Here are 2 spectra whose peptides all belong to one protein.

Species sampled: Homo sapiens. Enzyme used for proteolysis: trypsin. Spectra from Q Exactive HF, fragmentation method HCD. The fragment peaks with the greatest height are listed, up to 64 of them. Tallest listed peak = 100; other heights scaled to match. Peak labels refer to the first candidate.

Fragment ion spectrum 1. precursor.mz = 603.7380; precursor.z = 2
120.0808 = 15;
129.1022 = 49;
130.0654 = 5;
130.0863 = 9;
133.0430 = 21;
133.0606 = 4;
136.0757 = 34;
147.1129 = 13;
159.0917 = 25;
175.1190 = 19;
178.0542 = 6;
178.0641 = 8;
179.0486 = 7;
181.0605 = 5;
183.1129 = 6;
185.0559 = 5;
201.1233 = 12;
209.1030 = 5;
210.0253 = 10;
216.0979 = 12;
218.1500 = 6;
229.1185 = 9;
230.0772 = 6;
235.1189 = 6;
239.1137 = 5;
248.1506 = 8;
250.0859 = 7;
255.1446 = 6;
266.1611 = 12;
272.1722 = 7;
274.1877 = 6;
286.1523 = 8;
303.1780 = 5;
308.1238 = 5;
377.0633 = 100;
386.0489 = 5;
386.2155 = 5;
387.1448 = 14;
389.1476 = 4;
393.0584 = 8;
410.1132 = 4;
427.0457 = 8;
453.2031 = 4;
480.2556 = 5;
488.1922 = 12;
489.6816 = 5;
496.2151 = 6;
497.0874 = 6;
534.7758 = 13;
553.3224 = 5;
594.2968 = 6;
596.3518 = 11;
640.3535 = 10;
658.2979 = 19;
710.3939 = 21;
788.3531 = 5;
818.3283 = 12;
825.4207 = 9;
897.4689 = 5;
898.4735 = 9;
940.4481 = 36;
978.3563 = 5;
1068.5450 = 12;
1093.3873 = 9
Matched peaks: 133.0430 (Imm-C(cam)), 658.2979 (y6), 387.1448 (y3), 488.1922 (y4), 201.1233 (a2), 818.3283 (y7), 1093.3873 (y9), 229.1185 (b2), 179.0486 (y1), 250.0859 (y2), 489.6816 (y8^2), 978.3563 (y8), 389.1476 (b3)
Best candidate: LDC[Carbamidomethyl]C[Carbamidomethyl]GLTHAC[Carbamidomethyl]
Confidence: very high

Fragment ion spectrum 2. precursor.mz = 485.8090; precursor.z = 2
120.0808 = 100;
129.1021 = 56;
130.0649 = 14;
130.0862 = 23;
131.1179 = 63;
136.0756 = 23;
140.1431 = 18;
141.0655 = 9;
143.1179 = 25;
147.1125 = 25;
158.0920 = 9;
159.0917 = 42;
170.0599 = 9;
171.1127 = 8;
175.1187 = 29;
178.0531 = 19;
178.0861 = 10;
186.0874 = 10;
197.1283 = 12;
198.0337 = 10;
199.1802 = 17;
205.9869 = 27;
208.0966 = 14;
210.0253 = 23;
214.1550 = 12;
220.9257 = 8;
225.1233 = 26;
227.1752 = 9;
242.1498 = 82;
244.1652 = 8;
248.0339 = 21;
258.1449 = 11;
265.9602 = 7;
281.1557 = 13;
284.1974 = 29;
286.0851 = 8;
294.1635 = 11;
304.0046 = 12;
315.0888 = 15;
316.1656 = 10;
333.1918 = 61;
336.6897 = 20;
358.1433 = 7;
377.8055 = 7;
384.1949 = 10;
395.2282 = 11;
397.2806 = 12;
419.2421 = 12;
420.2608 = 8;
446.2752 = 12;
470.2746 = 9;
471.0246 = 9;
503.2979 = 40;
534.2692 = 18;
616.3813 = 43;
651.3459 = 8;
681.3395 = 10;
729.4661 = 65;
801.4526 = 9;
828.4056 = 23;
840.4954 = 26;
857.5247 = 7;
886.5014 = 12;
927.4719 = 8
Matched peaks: 242.1498 (b2), 729.4661 (y6), 333.1918 (y2), 129.1021 (y1-H2O), 616.3813 (y5), 159.0917 (Imm-W), 503.2979 (y4), 284.1974 (int IIG), 225.1233 (b2-NH3), 840.4954 (y7-NH3), 147.1125 (y1), 130.0862 (y1-NH3), 397.2806 (int IIGL), 214.1550 (a2), 446.2752 (y3), 316.1656 (y2-NH3), 470.2746 (int IGLW), 857.5247 (y7)
Best candidate: LQIIGLWK
Confidence: very high

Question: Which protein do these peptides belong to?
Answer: NACHT, LRR and PYD domains-containing protein 5 (NLRP5, P59047).

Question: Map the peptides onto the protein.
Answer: LDCCGLTHAC (873-882), LQIIGLWK (1153-1160).

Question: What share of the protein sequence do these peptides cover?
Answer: Covered: 18 of 1200 residues = 2%.